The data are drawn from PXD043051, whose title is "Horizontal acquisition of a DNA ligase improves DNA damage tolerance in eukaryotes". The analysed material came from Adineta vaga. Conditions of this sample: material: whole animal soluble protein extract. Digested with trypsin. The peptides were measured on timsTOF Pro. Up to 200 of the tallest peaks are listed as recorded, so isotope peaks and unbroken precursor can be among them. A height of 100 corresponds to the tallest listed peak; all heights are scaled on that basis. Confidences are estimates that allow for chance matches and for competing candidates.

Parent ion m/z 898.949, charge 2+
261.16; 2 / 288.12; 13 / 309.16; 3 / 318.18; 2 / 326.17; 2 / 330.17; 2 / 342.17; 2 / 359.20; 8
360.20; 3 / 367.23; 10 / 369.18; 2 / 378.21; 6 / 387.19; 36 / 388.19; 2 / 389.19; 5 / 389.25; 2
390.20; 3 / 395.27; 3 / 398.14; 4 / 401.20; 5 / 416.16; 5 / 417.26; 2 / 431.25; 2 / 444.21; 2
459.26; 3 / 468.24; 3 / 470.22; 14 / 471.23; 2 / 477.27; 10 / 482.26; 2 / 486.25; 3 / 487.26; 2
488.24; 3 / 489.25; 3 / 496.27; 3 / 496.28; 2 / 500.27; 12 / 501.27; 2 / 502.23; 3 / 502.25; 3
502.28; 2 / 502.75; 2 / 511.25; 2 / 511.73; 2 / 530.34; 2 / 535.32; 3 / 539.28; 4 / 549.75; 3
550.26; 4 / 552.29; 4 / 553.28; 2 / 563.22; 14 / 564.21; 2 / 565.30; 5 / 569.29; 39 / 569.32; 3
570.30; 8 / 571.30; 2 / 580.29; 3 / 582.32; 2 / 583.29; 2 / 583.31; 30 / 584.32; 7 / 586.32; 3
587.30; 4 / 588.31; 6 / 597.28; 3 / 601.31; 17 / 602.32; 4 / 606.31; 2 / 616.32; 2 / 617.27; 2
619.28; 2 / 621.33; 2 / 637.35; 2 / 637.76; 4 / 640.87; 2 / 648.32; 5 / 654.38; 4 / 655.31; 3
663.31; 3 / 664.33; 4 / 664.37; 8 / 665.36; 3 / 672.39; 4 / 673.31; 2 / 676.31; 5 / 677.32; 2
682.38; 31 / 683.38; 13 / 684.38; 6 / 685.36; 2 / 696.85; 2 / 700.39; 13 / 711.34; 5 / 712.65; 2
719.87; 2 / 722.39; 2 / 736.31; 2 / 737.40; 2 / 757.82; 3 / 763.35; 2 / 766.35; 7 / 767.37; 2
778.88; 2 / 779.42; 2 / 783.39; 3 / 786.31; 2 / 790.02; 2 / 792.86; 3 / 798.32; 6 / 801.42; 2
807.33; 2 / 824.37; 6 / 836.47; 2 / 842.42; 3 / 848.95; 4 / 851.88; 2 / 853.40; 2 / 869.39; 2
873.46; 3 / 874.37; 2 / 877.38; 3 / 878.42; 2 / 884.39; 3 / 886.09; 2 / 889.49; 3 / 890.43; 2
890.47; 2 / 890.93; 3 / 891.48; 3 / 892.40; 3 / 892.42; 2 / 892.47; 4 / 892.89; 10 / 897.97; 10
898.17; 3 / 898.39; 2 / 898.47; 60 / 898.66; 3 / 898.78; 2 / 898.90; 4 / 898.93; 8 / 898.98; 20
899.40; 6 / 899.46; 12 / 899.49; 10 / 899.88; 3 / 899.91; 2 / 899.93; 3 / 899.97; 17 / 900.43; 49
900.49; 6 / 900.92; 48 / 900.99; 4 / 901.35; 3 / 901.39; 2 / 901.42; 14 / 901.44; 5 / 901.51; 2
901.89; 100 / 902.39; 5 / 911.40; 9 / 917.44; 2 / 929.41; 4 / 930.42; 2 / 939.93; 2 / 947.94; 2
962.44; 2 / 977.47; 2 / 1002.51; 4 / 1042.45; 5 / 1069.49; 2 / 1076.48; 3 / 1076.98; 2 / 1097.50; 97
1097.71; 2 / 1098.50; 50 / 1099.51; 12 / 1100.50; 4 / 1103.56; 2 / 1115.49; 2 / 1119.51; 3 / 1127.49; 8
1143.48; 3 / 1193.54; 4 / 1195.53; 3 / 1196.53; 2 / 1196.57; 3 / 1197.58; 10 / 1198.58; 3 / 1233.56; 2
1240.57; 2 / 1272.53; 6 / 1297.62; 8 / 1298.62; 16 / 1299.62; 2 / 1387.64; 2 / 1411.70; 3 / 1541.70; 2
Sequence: SEAVITVPAYFNDSQR
Reliability: almost certain
Formula: C79H121N21O27
Calculated mass: 1795.8741 Da
Cleavages seen: 8 of 15
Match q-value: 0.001
Measured neutral mass: 1795.883 Da
Specificity: one end was not made by the enzyme
Order taken from the database: S1-A3, P8-A9, N12-R16
Assignments:
1097.50  y9
1098.50  y9 iso1
387.19  b4
682.38  b7-18
583.31  b6-18
601.31  b6
288.12  b3
683.38  b7-18 iso1
700.39  b7
1099.51  y9 iso2
500.27  b5
911.40  y7-18
1297.62  y11
584.32  b6-18 iso1
766.35  y6
684.38  b7-18 iso2
929.41  y7
672.39  a7
1100.50  y9 iso3
602.32  b6 iso1
1196.57  y10
890.93  parent-17^2 iso1
388.19  b4 iso1
930.42  y7 iso1
482.26  b5-18
369.18  b4-18
779.42  b8-18
619.28  y5
696.85  y12-18^2
890.43  parent-17^2